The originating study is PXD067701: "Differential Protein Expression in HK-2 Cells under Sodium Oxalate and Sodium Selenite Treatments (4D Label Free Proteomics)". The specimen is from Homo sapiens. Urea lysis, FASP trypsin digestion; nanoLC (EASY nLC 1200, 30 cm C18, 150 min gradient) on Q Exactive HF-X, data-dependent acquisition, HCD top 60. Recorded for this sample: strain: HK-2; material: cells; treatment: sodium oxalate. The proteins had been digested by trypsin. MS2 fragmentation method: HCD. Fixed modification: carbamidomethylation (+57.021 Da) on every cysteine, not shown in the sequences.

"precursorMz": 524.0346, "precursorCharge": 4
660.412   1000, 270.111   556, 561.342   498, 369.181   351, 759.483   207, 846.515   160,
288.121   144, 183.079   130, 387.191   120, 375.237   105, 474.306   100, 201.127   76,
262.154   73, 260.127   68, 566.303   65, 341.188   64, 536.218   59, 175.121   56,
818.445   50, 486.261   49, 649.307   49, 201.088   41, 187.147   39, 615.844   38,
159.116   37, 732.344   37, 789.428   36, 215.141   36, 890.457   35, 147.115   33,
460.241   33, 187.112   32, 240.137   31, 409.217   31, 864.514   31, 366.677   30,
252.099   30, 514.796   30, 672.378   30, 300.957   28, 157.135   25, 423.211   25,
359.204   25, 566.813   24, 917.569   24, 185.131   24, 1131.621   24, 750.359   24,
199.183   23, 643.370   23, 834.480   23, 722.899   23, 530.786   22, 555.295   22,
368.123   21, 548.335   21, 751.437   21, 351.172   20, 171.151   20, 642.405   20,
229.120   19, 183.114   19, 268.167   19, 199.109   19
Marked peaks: 566.30 = y(11)++ | 536.22 = b(5)+ | 649.31 = b(6)+ | 615.84 = y(12)++ | 732.34 = b(7)-H2O+ | 890.46 = y(8)+ | 147.12 = y(1)+ | 460.24 = y(4)+ | 672.38 = y(13)++ | 423.21 = b(8)-H2O++ | 1131.62 = y(11)+ | 722.90 = y(14)++ | 530.79 = y(10)++ | 368.12 = b(3)+
Ranked matches: {"HDDPALTLVAGLTSNKPTDK": 0.90}
Chemical formula: C90H149N25O32; Precursor mass error: +14.0 ppm; Bond coverage: 10 of 19; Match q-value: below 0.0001; From protein: Pyridoxal-dependent decarboxylase domain-containing protein 1 (PDXDC1, Q6P996); Taxon: Homo sapiens; Neutral mass: 2092.109 Da; Residues whose order the peaks leave open: H1-D3, P4-A5, G11-L12, T13-K16, P17-D19